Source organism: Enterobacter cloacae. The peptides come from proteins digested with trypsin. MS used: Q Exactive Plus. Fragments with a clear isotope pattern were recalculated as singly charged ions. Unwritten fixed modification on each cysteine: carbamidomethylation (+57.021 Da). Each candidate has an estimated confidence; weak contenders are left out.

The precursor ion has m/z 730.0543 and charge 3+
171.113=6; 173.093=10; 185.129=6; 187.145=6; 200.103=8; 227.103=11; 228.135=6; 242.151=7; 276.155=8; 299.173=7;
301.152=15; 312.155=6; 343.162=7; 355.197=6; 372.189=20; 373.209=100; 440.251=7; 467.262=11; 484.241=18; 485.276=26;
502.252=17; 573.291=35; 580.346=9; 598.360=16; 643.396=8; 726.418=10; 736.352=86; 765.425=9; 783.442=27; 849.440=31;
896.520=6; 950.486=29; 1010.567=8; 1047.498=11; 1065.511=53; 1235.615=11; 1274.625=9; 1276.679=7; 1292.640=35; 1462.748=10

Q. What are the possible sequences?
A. TAQALLQGLGGLDTLYAEPEK
Estimated probability: 99%

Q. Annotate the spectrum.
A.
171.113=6 GL internal; 173.093=10 b2; 185.129=6 AL internal; 187.145=6 ?; 200.103=8 AQ internal; 227.103=11 EP internal; 228.135=6 GLG internal; 242.151=7 LQ internal; 276.155=8 y2; 299.173=7 LQG internal;
301.152=15 b3; 312.155=6 ?; 343.162=7 GGLD internal; 355.197=6 y3-H2O; 372.189=20 b4; 373.209=100 y3; 440.251=7 ?; 467.262=11 b5-H2O; 484.241=18 y4-H2O; 485.276=26 b5;
502.252=17 y4; 573.291=35 y5; 580.346=9 b6-H2O; 598.360=16 b6; 643.396=8 ?; 726.418=10 b7; 736.352=86 y6; 765.425=9 b8-H2O; 783.442=27 b8; 849.440=31 y7;
896.520=6 b9; 950.486=29 y8; 1010.567=8 b11; 1047.498=11 y9-H2O; 1065.511=53 y9; 1235.615=11 y11; 1274.625=9 y12-H2O; 1276.679=7 ?; 1292.640=35 y12; 1462.748=10 y14